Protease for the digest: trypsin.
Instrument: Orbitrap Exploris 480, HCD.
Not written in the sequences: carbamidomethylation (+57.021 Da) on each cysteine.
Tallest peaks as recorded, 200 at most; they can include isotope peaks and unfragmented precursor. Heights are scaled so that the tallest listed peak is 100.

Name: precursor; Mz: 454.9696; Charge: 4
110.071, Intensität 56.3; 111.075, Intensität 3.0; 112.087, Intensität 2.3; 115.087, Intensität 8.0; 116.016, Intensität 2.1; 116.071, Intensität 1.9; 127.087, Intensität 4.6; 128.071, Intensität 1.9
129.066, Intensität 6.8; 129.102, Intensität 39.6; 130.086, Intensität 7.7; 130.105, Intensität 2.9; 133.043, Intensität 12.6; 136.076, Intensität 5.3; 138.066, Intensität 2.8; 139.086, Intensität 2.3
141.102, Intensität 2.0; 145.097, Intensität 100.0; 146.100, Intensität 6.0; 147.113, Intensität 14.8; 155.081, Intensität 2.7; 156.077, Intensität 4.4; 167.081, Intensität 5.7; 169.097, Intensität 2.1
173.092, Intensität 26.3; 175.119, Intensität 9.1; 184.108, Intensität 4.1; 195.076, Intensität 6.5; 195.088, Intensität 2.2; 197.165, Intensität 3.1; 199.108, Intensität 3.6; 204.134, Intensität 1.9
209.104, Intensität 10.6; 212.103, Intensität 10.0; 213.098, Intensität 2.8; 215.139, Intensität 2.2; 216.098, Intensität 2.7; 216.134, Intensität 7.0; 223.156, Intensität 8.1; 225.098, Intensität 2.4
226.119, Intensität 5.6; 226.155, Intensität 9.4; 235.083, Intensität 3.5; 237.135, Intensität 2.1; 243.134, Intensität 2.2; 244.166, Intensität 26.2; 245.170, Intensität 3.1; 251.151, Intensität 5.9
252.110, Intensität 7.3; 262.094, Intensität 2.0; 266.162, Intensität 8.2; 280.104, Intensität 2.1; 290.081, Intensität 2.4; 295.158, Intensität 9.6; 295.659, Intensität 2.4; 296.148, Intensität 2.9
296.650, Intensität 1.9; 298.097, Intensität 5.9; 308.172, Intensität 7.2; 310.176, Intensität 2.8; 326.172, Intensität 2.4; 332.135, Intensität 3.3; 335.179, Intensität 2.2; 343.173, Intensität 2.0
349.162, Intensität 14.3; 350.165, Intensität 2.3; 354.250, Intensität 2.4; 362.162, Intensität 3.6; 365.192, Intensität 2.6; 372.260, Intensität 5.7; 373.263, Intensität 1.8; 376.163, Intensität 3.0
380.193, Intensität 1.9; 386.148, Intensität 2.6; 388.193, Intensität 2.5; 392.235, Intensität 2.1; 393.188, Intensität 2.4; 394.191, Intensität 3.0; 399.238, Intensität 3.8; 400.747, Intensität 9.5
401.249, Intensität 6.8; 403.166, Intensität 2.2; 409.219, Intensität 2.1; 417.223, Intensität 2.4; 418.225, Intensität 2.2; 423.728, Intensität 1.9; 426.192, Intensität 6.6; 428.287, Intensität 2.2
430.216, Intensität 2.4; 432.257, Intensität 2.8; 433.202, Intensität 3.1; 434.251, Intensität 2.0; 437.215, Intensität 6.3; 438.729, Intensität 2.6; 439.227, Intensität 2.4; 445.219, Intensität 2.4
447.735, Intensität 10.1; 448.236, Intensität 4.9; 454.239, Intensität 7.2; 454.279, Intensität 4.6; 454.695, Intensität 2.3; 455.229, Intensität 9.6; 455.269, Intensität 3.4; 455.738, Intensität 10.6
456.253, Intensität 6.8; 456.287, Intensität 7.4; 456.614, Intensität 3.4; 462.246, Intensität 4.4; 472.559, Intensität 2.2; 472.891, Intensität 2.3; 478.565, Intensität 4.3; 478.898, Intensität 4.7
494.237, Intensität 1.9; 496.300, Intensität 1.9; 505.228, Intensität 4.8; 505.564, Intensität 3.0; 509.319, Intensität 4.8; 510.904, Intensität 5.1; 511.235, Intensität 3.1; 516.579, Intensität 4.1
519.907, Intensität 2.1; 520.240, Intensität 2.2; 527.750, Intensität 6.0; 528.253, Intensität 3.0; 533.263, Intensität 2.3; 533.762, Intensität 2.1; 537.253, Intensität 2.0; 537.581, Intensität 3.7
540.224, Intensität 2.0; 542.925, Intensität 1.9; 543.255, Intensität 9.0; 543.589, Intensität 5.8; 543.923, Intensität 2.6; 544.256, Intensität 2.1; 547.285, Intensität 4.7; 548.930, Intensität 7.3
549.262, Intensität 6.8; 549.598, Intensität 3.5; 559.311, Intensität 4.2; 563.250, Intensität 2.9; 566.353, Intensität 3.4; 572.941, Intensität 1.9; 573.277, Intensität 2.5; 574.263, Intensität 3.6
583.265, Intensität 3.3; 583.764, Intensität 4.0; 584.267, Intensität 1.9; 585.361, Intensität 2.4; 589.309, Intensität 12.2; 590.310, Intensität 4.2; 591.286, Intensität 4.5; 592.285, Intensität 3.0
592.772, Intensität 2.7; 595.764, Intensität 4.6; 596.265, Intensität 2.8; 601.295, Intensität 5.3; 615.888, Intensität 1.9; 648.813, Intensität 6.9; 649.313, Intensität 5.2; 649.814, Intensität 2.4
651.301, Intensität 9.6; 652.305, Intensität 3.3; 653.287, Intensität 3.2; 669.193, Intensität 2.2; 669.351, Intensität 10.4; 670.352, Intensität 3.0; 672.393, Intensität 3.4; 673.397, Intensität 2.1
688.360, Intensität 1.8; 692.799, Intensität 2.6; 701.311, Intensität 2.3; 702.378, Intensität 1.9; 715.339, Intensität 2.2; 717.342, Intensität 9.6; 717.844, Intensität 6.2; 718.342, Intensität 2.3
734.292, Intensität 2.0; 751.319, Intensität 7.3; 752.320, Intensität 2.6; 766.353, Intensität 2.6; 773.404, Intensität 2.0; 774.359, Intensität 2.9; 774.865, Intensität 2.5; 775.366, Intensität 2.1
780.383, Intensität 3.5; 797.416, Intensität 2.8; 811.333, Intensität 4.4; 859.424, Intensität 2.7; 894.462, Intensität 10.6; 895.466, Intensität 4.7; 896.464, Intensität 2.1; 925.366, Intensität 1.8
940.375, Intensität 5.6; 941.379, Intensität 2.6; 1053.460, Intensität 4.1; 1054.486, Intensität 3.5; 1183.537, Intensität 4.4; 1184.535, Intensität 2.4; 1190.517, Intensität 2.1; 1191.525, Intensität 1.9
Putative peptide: TAPNHIECPQCHKPK
Reliability: firm
Modified residues: only the fixed ones | Calculated monoisotopic mass: 1815.8509 Da | Cleavages seen: 13 of 14 | Neutral mass: 1815.849 Da | Specificity: one end was not made by the enzyme | Order taken from the database: T1-A2
Explained peaks:
immonium H: 110.071
immonium H isotope: 111.075
y1-H2O: 129.102
y1-NH3: 130.086
y1-H2O isotope: 130.105
immonium C(cam): 133.043
internal-AP-CO: 141.102
a2: 145.097
a2 isotope: 146.100
y1: 147.113
b2-H2O: 155.081
internal-AP: 169.097
b2: 173.092
internal-PN-CO: 184.108
internal-PN: 212.103
internal-IE-CO: 215.139
internal-HI-CO: 223.156
internal-PQ: 226.119
y2-H2O: 226.155
internal-IE: 243.134
y2: 244.166
y2 isotope: 245.170
internal-HI: 251.151
internal-NH: 252.110
internal-HK: 266.162
internal-EC: 290.081
internal-CH: 298.097
y5 2+: 335.179
internal-PNH: 349.162
internal-PNH isotope: 350.165
y3-H2O: 354.250
internal-NHI: 365.192
y3: 372.260
y3 isotope: 373.263
internal-HIE: 380.193
internal-CPQ: 386.148
internal-IEC: 403.166
internal-CHK: 426.192
y7 2+: 447.735
y7 2+ isotope: 448.236
internal-PNHI: 462.246
y11 3+: 478.565
y11 3+ isotope: 478.898
internal-NHIE: 494.237
y4: 509.319
y12 3+: 516.579
y8 2+: 527.750
y8 2+ isotope: 528.253
internal-HIEC: 540.224
y13 3+: 548.930
y13 3+ isotope: 549.262
y13 3+ 2nd isotope: 549.598
y9-H2O 2+: 583.265
y9-H2O 2+ isotope: 583.764
y9-H2O 2+ 2nd isotope: 584.267
internal-PNHIE: 591.286
internal-PNHIE isotope: 592.285
y10 2+: 648.813
y10 2+ isotope: 649.313
y10 2+ 2nd isotope: 649.814
internal-PQCHK: 651.301
internal-PQCHK isotope: 652.305
y5: 669.351
y5 isotope: 670.352
y11 2+: 717.342
y11 2+ isotope: 717.844
y11 2+ 2nd isotope: 718.342
internal-PNHIEC: 751.319
internal-PNHIEC isotope: 752.320
y12 2+: 774.359
y12 2+ isotope: 774.865
y12 2+ 2nd isotope: 775.366
y6-NH3: 780.383
y6: 797.416
y7: 894.462
y7 isotope: 895.466
y7 2nd isotope: 896.464
y8: 1054.486
y9: 1183.537
y9 isotope: 1184.535